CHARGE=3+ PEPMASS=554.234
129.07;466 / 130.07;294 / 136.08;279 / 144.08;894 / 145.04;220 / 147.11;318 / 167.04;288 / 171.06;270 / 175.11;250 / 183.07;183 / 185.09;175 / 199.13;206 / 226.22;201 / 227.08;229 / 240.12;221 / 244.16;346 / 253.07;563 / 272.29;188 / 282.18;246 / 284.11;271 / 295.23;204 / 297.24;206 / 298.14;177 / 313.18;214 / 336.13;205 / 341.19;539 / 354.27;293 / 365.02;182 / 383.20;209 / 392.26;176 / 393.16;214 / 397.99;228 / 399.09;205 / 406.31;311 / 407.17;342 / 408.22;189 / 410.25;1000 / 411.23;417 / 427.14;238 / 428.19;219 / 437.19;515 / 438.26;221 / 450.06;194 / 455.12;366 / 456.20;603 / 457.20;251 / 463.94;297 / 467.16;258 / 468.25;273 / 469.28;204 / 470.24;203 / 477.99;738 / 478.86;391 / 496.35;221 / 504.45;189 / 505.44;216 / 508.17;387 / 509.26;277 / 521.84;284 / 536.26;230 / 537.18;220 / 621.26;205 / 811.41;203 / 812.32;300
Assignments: 147.11 y1 +K, 244.16 y2 +P, 508.17 y4 +PS(ph), 253.07 b2 +DH, 455.12 b4 +TT, 129.07 y1-18, 313.18 y3-98, 393.16 y3-18, 410.25 y4-98, 341.19 y7-98^2+, 336.13 b3-18, 437.19 b4-18, 621.26 b6-18, 521.84 precursor-98^3+
Peptide: DHTTPSENGDVPS(ph)PK (98%)
Chemical formula: C65H102N19O30P; Calculated monoisotopic mass: 1659.6778 Da; Stretches of unproven order: D1-H2, P5-V11, P12-S13

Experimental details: organism=Mus musculus. Measurements were performed with Orbitrap Fusion Lumos as the instrument. Low-resolution MS/MS; allow 0.5 m/z on fragment masses.